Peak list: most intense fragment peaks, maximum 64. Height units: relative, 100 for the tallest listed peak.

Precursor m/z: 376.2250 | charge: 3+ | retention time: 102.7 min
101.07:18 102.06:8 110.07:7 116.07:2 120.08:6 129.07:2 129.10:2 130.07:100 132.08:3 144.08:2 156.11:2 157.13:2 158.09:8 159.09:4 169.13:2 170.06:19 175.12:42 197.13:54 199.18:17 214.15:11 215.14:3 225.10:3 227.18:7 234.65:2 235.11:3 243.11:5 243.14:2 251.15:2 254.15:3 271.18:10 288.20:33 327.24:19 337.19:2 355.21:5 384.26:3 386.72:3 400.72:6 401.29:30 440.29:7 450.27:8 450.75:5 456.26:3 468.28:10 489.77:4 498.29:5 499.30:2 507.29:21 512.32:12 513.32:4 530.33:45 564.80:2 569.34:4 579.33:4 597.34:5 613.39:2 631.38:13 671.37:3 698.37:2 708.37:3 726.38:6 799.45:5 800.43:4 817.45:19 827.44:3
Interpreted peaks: y1 175.12 | y2 288.20 | y3 401.29 | y8++ 507.29 | b2 243.14 | b6 726.38 | y1-NH3 158.09 | y2-NH3 271.18 | y3-NH3 384.26 | y4-NH3 512.32 | y8-H2O++ 498.29 | b6-H2O 708.37 | a2 215.14 | Imm-Q 101.07 | Imm-E 102.06
Proposed peptide: IEIQNQLLR
Certainty: 98%
Modified residues: none
Chemical formula: C49H87N15O15
Theoretical neutral mass: 1125.6506 Da
Mass error: +2.3 ppm
Explained intensity: 31%
Bond coverage: 5 of 8
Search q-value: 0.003
Protein match: Dysferlin (Dysf, Q9ESD7)
Order not shown by the fragments: I3-Q6

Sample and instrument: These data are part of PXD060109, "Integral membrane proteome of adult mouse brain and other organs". Derived from Mus musculus. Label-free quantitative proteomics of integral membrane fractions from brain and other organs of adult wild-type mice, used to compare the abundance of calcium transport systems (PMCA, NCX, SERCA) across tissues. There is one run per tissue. Sample conditions: genotype: wild type; material: kidney; extract: integral membrane fraction (carbonate-extracted); time: adult. Enzymatic digestion was performed using trypsin.